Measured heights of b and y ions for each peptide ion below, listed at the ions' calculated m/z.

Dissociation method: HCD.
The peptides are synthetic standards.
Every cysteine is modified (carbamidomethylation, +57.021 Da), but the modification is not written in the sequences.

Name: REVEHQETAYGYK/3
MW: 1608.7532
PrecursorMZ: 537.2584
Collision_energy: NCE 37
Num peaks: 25
147.11 39 y1
286.15 5 b2
310.18 19 y2
326.16 28 b5(2+)
367.20 33 y3
385.22 12 b3
390.19 46 b6(2+)
454.71 36 b7(2+)
505.24 43 b8(2+)
514.26 100 b4
530.26 24 y4
540.76 31 b9(2+)
548.76 3 y9(2+)
601.30 13 y5
613.28 3 y10(2+)
622.29 3 b10(2+)
650.80 9 b11(2+)
651.32 75 b5
702.35 22 y6
779.38 7 b6
831.39 23 y7
908.42 4 b7
959.45 7 y8
1080.51 3 b9
1300.59 4 b11

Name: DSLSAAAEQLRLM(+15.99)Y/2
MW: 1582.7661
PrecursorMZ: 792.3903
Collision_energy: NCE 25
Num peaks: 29
182.08 4 y1
203.07 10 b2
316.15 19 b3
329.12 46 y2
403.18 28 b4
442.20 39 y3
474.22 22 b5
545.26 45 b6
555.78 3 y9(2+)
571.79 17 b11(2+)
591.30 4 y10(2+)
598.30 97 y4
616.29 27 b7
628.34 8 b12(2+)
634.82 12 y11(2+)
691.36 13 y12(2+)
701.85 26 b13(2+)
711.39 48 y5
745.34 14 b8
839.44 44 y6
873.39 12 b9
968.49 79 y7
986.48 20 b10
1039.52 100 y8
1110.56 90 y9
1142.58 39 b11
1181.60 38 y10
1255.66 31 b12
1268.63 33 y11

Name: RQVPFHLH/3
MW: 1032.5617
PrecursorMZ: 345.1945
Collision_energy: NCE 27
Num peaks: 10
156.08 32 y1
203.61 7 y3(2+)
269.16 28 y2
285.17 97 b2
325.67 20 y5(2+)
384.24 100 b3
406.22 24 y3
553.29 17 y4
628.36 12 b5
650.34 20 y5

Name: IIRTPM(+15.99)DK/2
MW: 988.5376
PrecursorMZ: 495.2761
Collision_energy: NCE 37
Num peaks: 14
147.11 100 y1
227.18 15 b2
242.67 8 b4(2+)
262.14 48 y2
291.19 15 b5(2+)
383.28 29 b3
438.73 8 y7(2+)
484.32 31 b4
506.23 12 y4
607.28 9 y5
728.41 19 b6
763.38 26 y6
843.44 18 b7
876.46 24 y7

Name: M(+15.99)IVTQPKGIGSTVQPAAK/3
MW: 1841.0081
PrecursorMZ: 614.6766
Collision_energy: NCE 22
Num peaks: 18
261.13 18 b2
360.20 15 b3
386.24 4 y4
461.24 1 b4
492.78 5 b9(2+)
514.30 3 y5
589.30 4 b5
613.37 4 y6
615.33 21 b12(2+)
627.36 23 y13(2+)
691.39 6 y14(2+)
714.41 1 y7
741.92 57 y15(2+)
791.45 100 y16(2+)
801.45 3 y8
847.99 9 y17(2+)
858.47 8 y9
1028.57 3 y11

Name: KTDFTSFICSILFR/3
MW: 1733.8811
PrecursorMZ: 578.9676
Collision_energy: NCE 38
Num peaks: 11
175.12 44 y1
322.19 17 y2
345.18 4 b3
435.27 45 y3
548.36 27 y4
635.39 96 y5
680.33 13 b6
795.42 100 y6
827.39 52 b7
908.50 11 y7
940.48 10 b8

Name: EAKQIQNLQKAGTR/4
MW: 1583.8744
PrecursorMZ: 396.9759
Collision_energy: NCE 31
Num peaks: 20
175.12 23 y1
266.66 8 y5(2+)
276.17 4 y2
329.18 3 b3
330.69 10 y6(2+)
333.19 54 y3
387.24 26 y7(2+)
404.23 100 y4
444.26 53 y8(2+)
457.24 7 b4
462.27 5 y12(3+)
485.95 1 y13(3+)
508.29 14 y9(2+)
532.32 73 y5
564.83 4 y10(2+)
570.32 5 b5
628.86 2 y11(2+)
660.38 41 y6
773.46 6 y7
887.51 2 y8